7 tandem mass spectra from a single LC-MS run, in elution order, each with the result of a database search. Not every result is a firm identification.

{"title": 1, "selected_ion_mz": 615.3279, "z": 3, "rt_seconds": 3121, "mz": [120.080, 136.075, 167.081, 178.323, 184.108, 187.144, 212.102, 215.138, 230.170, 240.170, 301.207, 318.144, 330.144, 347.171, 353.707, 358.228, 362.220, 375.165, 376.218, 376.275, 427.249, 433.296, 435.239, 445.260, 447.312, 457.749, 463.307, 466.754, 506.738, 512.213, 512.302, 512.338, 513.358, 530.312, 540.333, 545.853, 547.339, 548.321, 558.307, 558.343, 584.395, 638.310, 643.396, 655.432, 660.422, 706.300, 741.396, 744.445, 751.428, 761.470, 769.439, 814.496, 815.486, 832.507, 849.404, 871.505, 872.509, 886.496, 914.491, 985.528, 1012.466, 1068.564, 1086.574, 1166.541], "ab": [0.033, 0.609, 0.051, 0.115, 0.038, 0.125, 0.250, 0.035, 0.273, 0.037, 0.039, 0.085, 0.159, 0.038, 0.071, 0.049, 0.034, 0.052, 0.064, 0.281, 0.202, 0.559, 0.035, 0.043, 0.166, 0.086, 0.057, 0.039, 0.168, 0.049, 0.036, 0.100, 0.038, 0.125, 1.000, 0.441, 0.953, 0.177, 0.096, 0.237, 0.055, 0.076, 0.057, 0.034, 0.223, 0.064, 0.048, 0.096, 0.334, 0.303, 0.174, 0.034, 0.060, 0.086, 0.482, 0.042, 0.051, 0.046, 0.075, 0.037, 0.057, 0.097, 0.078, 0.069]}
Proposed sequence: [+229.1629]-AGS[+79.9663]LPNYATINGK[+229.1629]
Match probability: 99%
Mods: a TMT 6/10/11-plex tag on the N-terminus, phosphorylation on S3 and a TMT 6/10/11-plex tag on K13 | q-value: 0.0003
Assigned peaks: imm. Y at 136.075, internal PN-CO at 184.108, internal TI-CO at 187.144, internal PN at 212.102, internal TI at 215.138, whole tag at 230.170, b1+ at 301.207, b2+ at 358.228, internal PNY at 375.165, y1+ at 376.275, b3-H3PO4+ at 427.249, y2+ at 433.296, y3-NH3+ at 530.312, b4-H3PO4+ at 540.333, y3+ at 547.339, b4+ at 638.310, y4-NH3+ at 643.396, y4+ at 660.422, y5-NH3+ at 744.445, b6-H3PO4+ at 751.428, y5+ at 761.470, y6-H2O+ at 814.496, y6-NH3+ at 815.486, y6+ at 832.507, b6+ at 849.404, b7-H3PO4+ at 914.491, b8-H3PO4+ at 985.528, b7+ at 1012.466, b9-H3PO4+ at 1086.574, b9-H2O+ at 1166.541

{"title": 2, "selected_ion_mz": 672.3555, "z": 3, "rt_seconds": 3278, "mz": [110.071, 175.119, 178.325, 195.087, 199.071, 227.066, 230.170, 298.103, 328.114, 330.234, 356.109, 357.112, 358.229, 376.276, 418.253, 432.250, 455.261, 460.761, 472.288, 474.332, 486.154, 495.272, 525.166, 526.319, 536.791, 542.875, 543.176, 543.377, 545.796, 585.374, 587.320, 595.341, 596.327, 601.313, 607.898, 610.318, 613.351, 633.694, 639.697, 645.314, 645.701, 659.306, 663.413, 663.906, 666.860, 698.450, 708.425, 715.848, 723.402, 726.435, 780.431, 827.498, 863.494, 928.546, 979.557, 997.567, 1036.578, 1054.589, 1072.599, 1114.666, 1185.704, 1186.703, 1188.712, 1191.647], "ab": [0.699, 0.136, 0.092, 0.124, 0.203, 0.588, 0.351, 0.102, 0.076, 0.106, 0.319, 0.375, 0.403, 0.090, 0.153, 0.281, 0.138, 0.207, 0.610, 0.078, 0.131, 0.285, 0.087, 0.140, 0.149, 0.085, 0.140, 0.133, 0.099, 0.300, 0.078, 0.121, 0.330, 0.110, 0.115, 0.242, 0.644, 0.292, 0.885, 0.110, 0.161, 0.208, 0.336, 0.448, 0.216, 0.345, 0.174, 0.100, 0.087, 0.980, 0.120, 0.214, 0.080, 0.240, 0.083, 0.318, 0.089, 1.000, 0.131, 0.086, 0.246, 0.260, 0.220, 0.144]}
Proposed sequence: [+229.1629]-QPASLHGS[+79.9663]TELLPLSR
Match probability: 98%
Mods: a TMT 6/10/11-plex tag on the N-terminus and phosphorylation on S8 | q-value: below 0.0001
Assigned peaks: imm. H at 110.071, y1+ at 175.119, internal HG at 195.087, whole tag at 230.170, a1+ at 330.234, b1+ at 358.229, b6++ at 432.250, y4-NH3+ at 455.261, b7++ at 460.761, y4+ at 472.288, b8-H3PO4++ at 495.272, b3+ at 526.319, b9-H3PO4++ at 545.796, y5+ at 585.374, b4-H2O+ at 595.341, b4-NH3+ at 596.327, b10-H3PO4++ at 610.318, b4+ at 613.351, prec-H3PO4+++ at 639.697, y11++ at 645.314, b10++ at 659.306, b11-H3PO4++ at 666.860, y6+ at 698.450, b5-H2O+ at 708.425, b11++ at 715.848, b12-H3PO4++ at 723.402, b5+ at 726.435, y15-H3PO4++ at 780.431, y7+ at 827.498, b6+ at 863.494, y8+ at 928.546, y9-H3PO4+ at 997.567, y10-H3PO4+ at 1054.589, y11-H3PO4+ at 1191.647

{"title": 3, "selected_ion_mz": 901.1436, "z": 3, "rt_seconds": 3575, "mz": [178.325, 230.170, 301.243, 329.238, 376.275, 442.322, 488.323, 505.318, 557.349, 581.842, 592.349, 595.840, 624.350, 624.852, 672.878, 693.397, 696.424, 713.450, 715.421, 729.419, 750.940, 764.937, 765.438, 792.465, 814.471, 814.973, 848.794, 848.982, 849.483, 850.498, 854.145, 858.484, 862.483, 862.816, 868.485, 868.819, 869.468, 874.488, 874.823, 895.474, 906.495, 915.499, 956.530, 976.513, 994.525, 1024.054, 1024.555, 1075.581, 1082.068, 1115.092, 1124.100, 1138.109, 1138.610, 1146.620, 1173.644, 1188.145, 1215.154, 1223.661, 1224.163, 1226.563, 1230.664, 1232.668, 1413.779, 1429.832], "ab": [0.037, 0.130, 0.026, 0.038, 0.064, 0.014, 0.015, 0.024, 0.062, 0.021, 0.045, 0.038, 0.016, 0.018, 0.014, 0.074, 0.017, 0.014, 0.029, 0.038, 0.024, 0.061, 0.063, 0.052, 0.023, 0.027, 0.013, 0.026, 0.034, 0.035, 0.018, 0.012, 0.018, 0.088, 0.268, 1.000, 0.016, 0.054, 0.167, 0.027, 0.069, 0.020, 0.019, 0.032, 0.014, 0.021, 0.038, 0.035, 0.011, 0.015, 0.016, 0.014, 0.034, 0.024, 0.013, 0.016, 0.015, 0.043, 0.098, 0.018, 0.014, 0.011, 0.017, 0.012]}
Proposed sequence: [+229.1629]-VLDRPGPPEGPLAVS[+79.9663]DVTSEK[+229.1629]
Match probability: 99%
Mods: a TMT 6/10/11-plex tag on the N-terminus, phosphorylation on S15 and a TMT 6/10/11-plex tag on K21
Assigned peaks: whole tag at 230.170, a1+ at 301.243, b1+ at 329.238, y1+ at 376.275, b2+ at 442.322, y2+ at 505.318, b3+ at 557.349, y3+ at 592.349, b9++ at 595.840, b10++ at 624.350, b10++ isotope at 624.852, b11++ at 672.878, y4+ at 693.397, b4-NH3+ at 696.424, b4+ at 713.450, b12++ at 729.419, b13++ at 764.937, b13++ isotope at 765.438, y5+ at 792.465, b14++ at 814.471, b14++ isotope at 814.973, b15-H3PO4++ at 848.982, b15-H3PO4++ isotope at 849.483, b6-NH3+ at 850.498, prec-H3PO4+++ at 868.485, prec-NH3+++ at 895.474, b16-H3PO4++ at 906.495, y7-H3PO4+ at 976.513, y18-H3PO4++ at 1024.054, y18-H3PO4++ isotope at 1024.555, y8-H3PO4+ at 1075.581, y20-H3PO4++ at 1138.109, y20-H3PO4++ isotope at 1138.610, y9-H3PO4+ at 1146.620, b9-NH3+ at 1173.644, b10-NH3+ at 1230.664, y12-H3PO4+ at 1413.779

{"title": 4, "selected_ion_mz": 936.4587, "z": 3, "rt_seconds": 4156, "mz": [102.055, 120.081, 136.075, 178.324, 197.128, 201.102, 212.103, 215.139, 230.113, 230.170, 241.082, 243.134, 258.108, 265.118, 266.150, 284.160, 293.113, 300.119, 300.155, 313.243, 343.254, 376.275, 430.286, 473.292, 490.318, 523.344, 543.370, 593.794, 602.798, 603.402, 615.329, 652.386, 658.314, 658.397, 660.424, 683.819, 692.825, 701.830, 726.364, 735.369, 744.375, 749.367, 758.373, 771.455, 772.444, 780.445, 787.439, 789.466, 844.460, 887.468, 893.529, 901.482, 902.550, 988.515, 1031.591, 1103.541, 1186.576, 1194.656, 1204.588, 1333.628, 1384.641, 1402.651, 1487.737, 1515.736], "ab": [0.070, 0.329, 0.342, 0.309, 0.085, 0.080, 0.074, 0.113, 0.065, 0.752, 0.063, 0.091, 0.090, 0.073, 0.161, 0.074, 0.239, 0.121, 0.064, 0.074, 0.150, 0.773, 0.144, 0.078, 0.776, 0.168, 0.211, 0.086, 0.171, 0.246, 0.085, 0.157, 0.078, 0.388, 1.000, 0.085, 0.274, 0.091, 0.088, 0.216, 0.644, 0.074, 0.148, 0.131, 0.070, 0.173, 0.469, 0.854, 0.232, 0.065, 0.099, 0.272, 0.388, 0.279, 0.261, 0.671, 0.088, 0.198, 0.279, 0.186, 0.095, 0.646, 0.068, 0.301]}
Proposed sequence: [+229.1629]-LSLDEGGSDTES[+79.9663]LYEIEGLNK[+229.1629]
Match probability: 98%
Mods: a TMT 6/10/11-plex tag on the N-terminus, phosphorylation on S12 and a TMT 6/10/11-plex tag on K21 | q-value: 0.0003
Assigned peaks: imm. E at 102.055, imm. Y at 136.075, internal EI-CO at 215.139, whole tag at 230.170, internal EI at 243.134, internal YE-CO at 265.118, internal YE at 293.113, internal IEG at 300.155, b1+ at 343.254, y1+ at 376.275, b2+ at 430.286, y2-NH3+ at 473.292, y2+ at 490.318, b3+ at 543.370, y3+ at 603.402, b4+ at 658.397, y4+ at 660.424, y5-H2O+ at 771.455, y5-NH3+ at 772.444, b5+ at 787.439, y5+ at 789.466, b6+ at 844.460, b7+ at 901.482, y6+ at 902.550, b8+ at 988.515, y7+ at 1031.591, b9+ at 1103.541, b10-H2O+ at 1186.576, y8+ at 1194.656, b10+ at 1204.588, b11+ at 1333.628, b12-H3PO4+ at 1402.651, b13-H3PO4+ at 1515.736

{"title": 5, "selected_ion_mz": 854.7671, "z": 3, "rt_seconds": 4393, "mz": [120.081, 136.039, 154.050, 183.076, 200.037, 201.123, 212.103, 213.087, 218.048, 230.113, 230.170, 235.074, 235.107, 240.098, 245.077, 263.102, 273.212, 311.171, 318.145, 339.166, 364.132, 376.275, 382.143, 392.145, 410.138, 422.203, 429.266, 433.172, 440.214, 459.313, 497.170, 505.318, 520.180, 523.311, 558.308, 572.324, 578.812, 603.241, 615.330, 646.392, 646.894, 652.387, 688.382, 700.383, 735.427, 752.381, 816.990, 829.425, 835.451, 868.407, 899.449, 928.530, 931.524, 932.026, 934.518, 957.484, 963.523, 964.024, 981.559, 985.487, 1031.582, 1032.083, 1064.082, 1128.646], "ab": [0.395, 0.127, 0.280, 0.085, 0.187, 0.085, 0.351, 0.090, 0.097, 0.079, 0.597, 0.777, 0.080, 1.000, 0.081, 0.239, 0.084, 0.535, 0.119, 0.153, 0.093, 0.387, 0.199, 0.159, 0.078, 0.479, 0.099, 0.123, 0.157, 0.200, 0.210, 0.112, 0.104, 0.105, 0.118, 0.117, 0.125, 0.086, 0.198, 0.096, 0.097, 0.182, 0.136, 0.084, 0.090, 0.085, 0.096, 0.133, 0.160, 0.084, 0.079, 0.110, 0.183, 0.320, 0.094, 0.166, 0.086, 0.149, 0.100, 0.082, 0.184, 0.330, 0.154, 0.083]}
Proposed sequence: [+42.0106]-AS[+79.9663]GVTVNDEVIK[+229.1629]VFNDM[+15.9949]K[+229.1629]
Match probability: 98%
Mods: acetylation on the N-terminus, phosphorylation on S2, a TMT 6/10/11-plex tag on K12, oxidation on M17 and a TMT 6/10/11-plex tag on K18 | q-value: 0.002
Assigned peaks: imm. F at 120.081, b2-H3PO4+ at 183.076, whole tag at 230.170, b3-H3PO4+ at 240.098, b4-H3PO4+ at 339.166, y1+ at 376.275, b5-H3PO4+ at 440.214, y2-CH4SO+ at 459.313, b5-H2O+ at 520.180, y2+ at 523.311, y4-CH4SO+ at 688.382, y4+ at 752.381, y5-CH4SO+ at 835.451, y5+ at 899.449, y12-CH4SO++ at 931.524, y12-CH4SO++ isotope at 932.026, y6-CH4SO+ at 934.518, y12++ at 963.523, y12++ isotope at 964.024

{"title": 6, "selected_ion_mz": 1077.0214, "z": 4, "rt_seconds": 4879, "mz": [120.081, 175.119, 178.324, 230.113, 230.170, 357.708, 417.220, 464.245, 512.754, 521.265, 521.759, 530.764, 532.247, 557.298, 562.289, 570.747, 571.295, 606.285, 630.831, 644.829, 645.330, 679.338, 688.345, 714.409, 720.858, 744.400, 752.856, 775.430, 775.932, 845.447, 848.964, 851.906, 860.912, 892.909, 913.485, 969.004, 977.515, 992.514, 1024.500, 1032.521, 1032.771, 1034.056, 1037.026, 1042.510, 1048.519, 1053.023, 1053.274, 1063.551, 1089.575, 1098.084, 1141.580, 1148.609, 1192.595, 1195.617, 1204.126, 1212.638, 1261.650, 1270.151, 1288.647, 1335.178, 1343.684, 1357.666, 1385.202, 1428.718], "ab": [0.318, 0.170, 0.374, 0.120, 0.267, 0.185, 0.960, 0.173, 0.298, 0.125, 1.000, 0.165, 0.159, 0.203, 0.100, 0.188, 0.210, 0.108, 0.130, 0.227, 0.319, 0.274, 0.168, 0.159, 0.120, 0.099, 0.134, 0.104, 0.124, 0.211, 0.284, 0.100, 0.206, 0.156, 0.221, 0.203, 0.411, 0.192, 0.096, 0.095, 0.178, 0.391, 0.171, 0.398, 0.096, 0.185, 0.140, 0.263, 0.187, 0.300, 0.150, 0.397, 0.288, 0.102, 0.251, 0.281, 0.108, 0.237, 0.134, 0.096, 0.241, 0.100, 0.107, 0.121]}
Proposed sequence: [+229.1629]-RAGAEGSS[+79.9663]NVFSM[+15.9949]FDQTQIQEFK[+229.1629]EAFTVIDQNR
Match probability: 55%
Alternative assignments: [+229.1629]-RAGAEGS[+79.9663]SNVFSM[+15.9949]FDQTQIQEFK[+229.1629]EAFTVIDQNR - 35%; [+229.1629]-RAGAEGSSNVFS[+79.9663]M[+15.9949]FDQTQIQEFK[+229.1629]EAFTVIDQNR - 5%
Assigned peaks for the leading candidate: imm. F at 120.081, y1+ at 175.119, internal QT at 230.113, whole tag at 230.170, b5++ at 357.708, y3+ at 417.220, b8-H3PO4++ at 464.245, b9-H3PO4++ at 521.265, y4+ at 532.247, y5+ at 645.330, b5+ at 714.409, y6+ at 744.400, y11++ at 775.430, y11++ isotope at 775.932, y7+ at 845.447, y12++ at 848.964, y13++ at 913.485, y14-NH3++ at 969.004, y14++ at 977.515, y8+ at 992.514, y15++ at 1034.056, y9+ at 1063.551, y16-NH3++ at 1089.575, y16++ at 1098.084, y17++ at 1148.609, y10+ at 1192.595, y18-NH3++ at 1204.126, y18++ at 1212.638, y19++ at 1270.151, y20-NH3++ at 1335.178, y20++ at 1343.684

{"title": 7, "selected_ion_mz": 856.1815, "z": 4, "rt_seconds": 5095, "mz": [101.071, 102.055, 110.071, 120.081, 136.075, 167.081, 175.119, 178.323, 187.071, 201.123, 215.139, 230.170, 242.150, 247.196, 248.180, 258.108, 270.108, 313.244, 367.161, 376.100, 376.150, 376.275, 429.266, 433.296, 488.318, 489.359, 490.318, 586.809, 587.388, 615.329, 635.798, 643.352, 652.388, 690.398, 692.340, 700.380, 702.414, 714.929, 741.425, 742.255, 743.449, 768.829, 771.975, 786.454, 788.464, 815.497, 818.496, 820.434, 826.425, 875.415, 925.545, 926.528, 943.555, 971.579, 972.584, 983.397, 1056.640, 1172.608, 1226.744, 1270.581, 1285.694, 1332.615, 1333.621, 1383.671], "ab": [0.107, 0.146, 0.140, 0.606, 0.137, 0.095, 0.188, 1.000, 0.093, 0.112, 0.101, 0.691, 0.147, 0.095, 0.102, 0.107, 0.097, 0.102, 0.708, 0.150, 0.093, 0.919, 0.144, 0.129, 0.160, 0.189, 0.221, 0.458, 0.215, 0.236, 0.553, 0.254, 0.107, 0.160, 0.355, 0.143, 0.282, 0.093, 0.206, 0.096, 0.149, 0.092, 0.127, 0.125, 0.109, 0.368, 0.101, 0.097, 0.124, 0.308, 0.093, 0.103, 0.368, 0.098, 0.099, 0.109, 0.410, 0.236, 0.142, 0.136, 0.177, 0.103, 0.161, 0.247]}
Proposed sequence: [+229.1629]-RVSSSS[+79.9663]ELDLPPGDPC[+45.9877]EAGLLQLDVSLLR
Match probability: 30%
Alternative assignments: [+229.1629]-RVSSS[+79.9663]SELDLPPGDPC[+45.9877]EAGLLQLDVSLLR - 25%; [+229.1629]-RVSS[+79.9663]SSELDLPPGDPC[+45.9877]EAGLLQLDVSLLR - 20%; [+229.1629]-RVS[+79.9663]SSSELDLPPGDPC[+45.9877]EAGLLQLDVSLLR - 15%
Assigned peaks for the leading candidate: imm. Q at 101.071, imm. E at 102.055, y1+ at 175.119, whole tag at 230.170, internal AGL at 242.150, internal EAG at 258.108, internal PGD at 270.108, internal PPGD at 367.161, internal PC[+45.9877]E at 376.100, y4+ at 488.318, b9-H3PO4++ at 586.809, y5+ at 587.388, b9++ at 635.798, b10-H3PO4++ at 643.352, b10++ at 692.340, y6+ at 702.414, y7+ at 815.497, b14-H3PO4++ at 826.425, b14++ at 875.415, y8-H2O+ at 925.545, y8-NH3+ at 926.528, y8+ at 943.555, y9+ at 1056.640, b9-H3PO4+ at 1172.608, y11+ at 1226.744, b9+ at 1270.581, b10-H3PO4+ at 1285.694, b10+ at 1383.671

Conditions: Organism: Mus musculus. Peptides were produced with trypsin as the protease. Data acquired on Orbitrap Fusion Lumos.